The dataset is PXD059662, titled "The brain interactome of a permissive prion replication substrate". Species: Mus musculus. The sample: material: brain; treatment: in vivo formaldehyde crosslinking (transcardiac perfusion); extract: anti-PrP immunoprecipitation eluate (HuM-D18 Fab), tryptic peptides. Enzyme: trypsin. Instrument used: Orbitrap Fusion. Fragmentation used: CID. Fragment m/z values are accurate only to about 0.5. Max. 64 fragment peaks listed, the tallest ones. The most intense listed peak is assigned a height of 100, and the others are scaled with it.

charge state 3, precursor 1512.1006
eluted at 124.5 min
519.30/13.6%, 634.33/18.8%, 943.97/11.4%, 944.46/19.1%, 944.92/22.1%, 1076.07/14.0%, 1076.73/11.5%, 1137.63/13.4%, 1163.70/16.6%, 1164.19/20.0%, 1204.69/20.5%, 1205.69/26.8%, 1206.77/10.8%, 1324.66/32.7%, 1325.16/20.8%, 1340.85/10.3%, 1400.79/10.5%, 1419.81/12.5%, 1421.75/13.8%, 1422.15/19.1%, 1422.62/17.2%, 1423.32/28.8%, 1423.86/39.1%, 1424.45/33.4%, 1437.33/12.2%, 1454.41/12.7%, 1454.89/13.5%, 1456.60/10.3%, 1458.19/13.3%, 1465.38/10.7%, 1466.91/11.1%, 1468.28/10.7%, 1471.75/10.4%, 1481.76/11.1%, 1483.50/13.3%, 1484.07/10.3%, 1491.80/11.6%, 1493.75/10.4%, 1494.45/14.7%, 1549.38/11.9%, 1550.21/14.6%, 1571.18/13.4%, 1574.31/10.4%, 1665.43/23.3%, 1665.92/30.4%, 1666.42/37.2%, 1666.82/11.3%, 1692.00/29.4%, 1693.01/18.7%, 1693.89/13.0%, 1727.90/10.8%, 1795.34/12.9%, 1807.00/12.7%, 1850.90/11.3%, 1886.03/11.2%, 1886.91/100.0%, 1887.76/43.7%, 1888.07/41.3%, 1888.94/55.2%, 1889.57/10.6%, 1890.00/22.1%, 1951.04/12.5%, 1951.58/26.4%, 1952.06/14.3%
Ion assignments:
  1340.85 y10
  1692.00 y13
  1807.00 y14
  1163.70 y16++
  1400.79 y20++
  1493.75 y22++
  1665.92 y25++
  1795.34 y28++
  1951.04 y31++
  519.30 b2
  634.33 b3
  1204.69 b9
  1419.81 b11
  1422.15 b21++
  1549.38 y23-H2O++
  1693.01 y13 isotope
Putative IDs:
1) (+304.21)-VDN(+0.98)ALQSGNSQESVTEQ(+0.98)DSK(+304.21)DSTYSLSSTLTLSK(+304.21) | 0.40
2) (+304.21)-VDNALQSGN(+0.98)SQESVTEQ(+0.98)DSK(+304.21)DSTYSLSSTLTLSK(+304.21) | 0.30
Precursor neutral mass: 4533.280 Da